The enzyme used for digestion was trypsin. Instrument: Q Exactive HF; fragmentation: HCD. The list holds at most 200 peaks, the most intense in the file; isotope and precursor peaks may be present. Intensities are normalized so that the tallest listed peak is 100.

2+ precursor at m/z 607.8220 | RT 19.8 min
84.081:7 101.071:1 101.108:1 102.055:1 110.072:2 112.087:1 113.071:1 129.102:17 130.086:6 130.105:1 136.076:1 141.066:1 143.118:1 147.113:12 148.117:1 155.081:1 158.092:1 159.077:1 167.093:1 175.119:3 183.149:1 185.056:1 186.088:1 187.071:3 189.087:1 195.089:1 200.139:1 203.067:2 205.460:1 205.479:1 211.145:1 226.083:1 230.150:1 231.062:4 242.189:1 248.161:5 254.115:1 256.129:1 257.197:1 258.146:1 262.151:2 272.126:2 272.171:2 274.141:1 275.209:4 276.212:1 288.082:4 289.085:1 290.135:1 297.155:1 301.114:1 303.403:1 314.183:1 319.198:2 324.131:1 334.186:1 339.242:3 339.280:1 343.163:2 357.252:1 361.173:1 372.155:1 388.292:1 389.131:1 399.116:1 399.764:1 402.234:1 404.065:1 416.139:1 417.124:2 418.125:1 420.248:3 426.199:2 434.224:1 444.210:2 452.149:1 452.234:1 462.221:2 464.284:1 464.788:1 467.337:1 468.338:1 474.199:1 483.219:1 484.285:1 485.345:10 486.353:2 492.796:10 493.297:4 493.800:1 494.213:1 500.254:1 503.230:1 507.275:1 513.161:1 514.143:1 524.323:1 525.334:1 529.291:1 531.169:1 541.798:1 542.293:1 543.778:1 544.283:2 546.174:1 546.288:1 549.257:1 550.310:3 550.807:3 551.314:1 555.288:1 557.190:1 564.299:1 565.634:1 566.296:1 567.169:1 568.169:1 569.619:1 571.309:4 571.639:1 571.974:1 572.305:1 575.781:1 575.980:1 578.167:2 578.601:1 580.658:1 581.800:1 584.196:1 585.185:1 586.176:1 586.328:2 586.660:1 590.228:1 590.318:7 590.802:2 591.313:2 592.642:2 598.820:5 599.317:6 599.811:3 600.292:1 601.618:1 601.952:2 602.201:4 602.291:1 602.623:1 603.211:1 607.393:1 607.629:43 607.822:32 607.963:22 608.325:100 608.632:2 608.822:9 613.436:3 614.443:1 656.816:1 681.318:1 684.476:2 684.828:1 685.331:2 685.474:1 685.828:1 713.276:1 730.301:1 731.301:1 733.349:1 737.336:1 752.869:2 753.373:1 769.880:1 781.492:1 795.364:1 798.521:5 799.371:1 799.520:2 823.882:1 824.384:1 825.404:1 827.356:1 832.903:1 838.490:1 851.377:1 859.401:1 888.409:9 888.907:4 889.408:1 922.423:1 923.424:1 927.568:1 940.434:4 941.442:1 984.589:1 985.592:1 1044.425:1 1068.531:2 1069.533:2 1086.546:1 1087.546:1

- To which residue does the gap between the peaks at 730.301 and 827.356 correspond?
  The two peaks differ by 97.055; this matches proline (P), residue mass 97.053.

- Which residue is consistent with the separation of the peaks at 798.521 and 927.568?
  The distance between the peaks is 129.047, which fits the residue mass of glutamate (E), 129.043.

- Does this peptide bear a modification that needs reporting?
  Nope.

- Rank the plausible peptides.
  DDGENAKPIKK (99%)

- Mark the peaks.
  imm K-NH3 (84.081), imm K (101.108), imm E (102.055), y1-H2O (129.102), y1-NH3 (130.086), y1-H2O M+1 (130.105), y1 (147.113), y1 M+1 (148.117), internal-NA-CO (158.092), internal-GE-CO (159.077), internal-PI-CO (183.149), internal-NA (186.088), internal-GE (187.071), internal-AK (200.139), a2 (203.067), internal-PI (211.145), b2 (231.062), y2-H2O (257.197), y2 (275.209), y2 M+1 (276.212), b3 (288.082), b3 M+1 (289.085), internal-GEN (301.114), internal-NAK (314.183), internal-KPI (339.242), internal-GENA (372.155), y3 (388.292), a4 (389.131), b4-H2O (399.116), y7 2+ (399.764), internal-DGEN (416.139), b4 (417.124), b4 M+1 (418.125), y8 2+ (464.284), y8 2+ M+1 (464.788), y4-H2O (467.337), y4-H2O M+1 (468.338), y9-NH3 2+ (484.285), y4 (485.345), y4 M+1 (486.353), y9 2+ (492.796), y9 2+ M+1 (493.297), y9 2+ M+2 (493.800), b5-H2O (513.161), b5-NH3 (514.143), b5 (531.169), y10-NH3 2+ (541.798), y10 2+ (550.310), y10 2+ M+1 (550.807), y10 2+ M+2 (551.314), b6-H2O (584.196), b6-NH3 (585.185), precursor-H2O 2+ (598.820), precursor-H2O 2+ M+1 (599.317), b6 (602.201), precursor 2+ (607.822), y5 (613.436), y5 M+1 (614.443), y6 (684.476), y6 M+1 (685.474), b7-NH3 (713.276), b7 (730.301), b7 M+1 (731.301), y7-NH3 (781.492), y7 (798.521), y7 M+1 (799.520), b8 (827.356), b9-H2O (922.423), b9-H2O M+1 (923.424), y8 (927.568), b9 (940.434), b9 M+1 (941.442), y9 (984.589), y9 M+1 (985.592), b10 (1068.531), b10 M+1 (1069.533)

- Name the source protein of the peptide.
  Ribonucleases P/MRP protein subunit POP1 (POP1, Q99575), residues 388 to 398.

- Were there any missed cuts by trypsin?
  Missed cleavage count: 1; located after K10.

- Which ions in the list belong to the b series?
  b2, b3, b4, b5, b6, b7, b8, b9 and b10.